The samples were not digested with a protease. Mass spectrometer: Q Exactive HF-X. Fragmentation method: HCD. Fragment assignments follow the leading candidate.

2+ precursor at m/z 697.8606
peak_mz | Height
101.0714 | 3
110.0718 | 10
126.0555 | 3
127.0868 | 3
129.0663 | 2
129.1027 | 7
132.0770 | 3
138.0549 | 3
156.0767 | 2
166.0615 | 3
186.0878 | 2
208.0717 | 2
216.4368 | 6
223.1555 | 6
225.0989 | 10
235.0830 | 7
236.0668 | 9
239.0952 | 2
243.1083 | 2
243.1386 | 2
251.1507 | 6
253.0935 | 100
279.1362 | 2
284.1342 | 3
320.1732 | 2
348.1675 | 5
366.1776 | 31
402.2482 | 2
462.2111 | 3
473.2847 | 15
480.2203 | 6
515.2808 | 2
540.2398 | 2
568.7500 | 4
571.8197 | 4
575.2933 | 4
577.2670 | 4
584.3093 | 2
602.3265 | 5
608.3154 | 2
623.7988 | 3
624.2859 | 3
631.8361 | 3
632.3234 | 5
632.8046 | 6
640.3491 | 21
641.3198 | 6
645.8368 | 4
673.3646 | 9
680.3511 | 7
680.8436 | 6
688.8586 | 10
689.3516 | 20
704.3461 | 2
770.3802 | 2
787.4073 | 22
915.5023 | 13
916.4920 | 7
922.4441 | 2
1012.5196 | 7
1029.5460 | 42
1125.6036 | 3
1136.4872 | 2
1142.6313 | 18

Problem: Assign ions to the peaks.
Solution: 402.2482 y3 | 473.2847 y4 | 602.3265 y5 | 673.3646 y6 | 787.4073 y7 | 915.5023 y8 | 1029.5460 y9 | 515.2808 y9++ | 1142.6313 y10 | 571.8197 y10++ | 640.3491 y11++ | 253.0935 b2 | 366.1776 b3 | 480.2203 b4 | 608.3154 b5 | 922.4441 b8 | 575.2933 b10++ | 770.3802 y7-NH3 | 1012.5196 y9-NH3 | 1125.6036 y10-NH3 | 631.8361 y11-NH3++ | 235.0830 b2-H2O | 348.1675 b3-H2O | 462.2111 b4-H2O | 704.3461 b6-H2O | 623.7988 b11-NH3++ | 225.0989 a2 | 688.8586 precursor-H2O++ | 689.3516 precursor-NH3++ | 186.0878 internal-NA | 223.1555 internal-HI-CO | 251.1507 internal-HI | 110.0718 imm(H)

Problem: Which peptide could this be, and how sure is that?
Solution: {"DHINKNAEARNL": "secure"}

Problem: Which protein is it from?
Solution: Uncharacterized protein (HERILL_LOCUS5472, A0A7R8UKW8), residues 17 to 28.

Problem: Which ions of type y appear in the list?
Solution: y3, y4, y5, y6, y7, y8, y9, y10 and y11.